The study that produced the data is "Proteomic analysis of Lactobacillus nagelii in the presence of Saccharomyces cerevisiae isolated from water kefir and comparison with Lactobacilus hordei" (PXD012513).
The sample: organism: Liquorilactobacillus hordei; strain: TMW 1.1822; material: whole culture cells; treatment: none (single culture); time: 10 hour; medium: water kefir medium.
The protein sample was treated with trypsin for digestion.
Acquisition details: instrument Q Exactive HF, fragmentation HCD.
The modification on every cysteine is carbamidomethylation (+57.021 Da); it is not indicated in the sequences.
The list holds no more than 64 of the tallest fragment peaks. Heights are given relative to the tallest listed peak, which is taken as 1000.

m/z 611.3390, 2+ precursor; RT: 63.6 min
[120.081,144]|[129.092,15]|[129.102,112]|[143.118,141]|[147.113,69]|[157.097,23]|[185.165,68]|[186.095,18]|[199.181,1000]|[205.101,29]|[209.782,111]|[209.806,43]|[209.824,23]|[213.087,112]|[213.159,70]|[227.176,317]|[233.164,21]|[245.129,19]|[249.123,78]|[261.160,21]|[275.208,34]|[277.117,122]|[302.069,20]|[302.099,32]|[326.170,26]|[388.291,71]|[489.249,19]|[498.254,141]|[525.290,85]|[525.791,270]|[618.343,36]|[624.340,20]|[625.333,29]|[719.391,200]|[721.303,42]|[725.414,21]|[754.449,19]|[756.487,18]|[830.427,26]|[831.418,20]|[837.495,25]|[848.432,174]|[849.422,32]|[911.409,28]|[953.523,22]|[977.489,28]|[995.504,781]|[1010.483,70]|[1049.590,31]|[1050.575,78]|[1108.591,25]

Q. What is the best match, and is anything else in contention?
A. {"LIFETDDLKK": "almost certain, 99%"}

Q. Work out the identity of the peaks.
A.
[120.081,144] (imm. F)|[129.092,15] (?)|[129.102,112] (y1-H2O)|[143.118,141] (?)|[147.113,69] (y1)|[157.097,23] (?)|[185.165,68] (?)|[186.095,18] (?)|[199.181,1000] (a2)|[205.101,29] (?)|[209.782,111] (?)|[209.806,43] (?)|[209.824,23] (?)|[213.087,112] (?)|[213.159,70] (?)|[227.176,317] (b2)|[233.164,21] (int IF-CO)|[245.129,19] (?)|[249.123,78] (int FE-CO)|[261.160,21] (int IF)|[275.208,34] (y2)|[277.117,122] (int FE)|[302.069,20] (?)|[302.099,32] (?)|[326.170,26] (?)|[388.291,71] (y3)|[489.249,19] (y8-H2O^2)|[498.254,141] (y8^2)|[525.290,85] (?)|[525.791,270] (?)|[618.343,36] (y5)|[624.340,20] (?)|[625.333,29] (?)|[719.391,200] (y6)|[721.303,42] (?)|[725.414,21] (?)|[754.449,19] (?)|[756.487,18] (?)|[830.427,26] (y7-H2O)|[831.418,20] (y7-NH3)|[837.495,25] (?)|[848.432,174] (y7)|[849.422,32] (?)|[911.409,28] (?)|[953.523,22] (?)|[977.489,28] (y8-H2O)|[995.504,781] (y8)|[1010.483,70] (?)|[1049.590,31] (?)|[1050.575,78] (?)|[1108.591,25] (y9)

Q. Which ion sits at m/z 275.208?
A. The peak at m/z 275.208 is y2: the last 2 residues (KK), charge 1+.

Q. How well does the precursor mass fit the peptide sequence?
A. The deviation from the calculated m/z of 611.3399 is -1.5 ppm.

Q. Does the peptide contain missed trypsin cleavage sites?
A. Count: 1. Location: after K9.

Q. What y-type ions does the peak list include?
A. y1, y2, y3, y5, y6, y7, y8 and y9.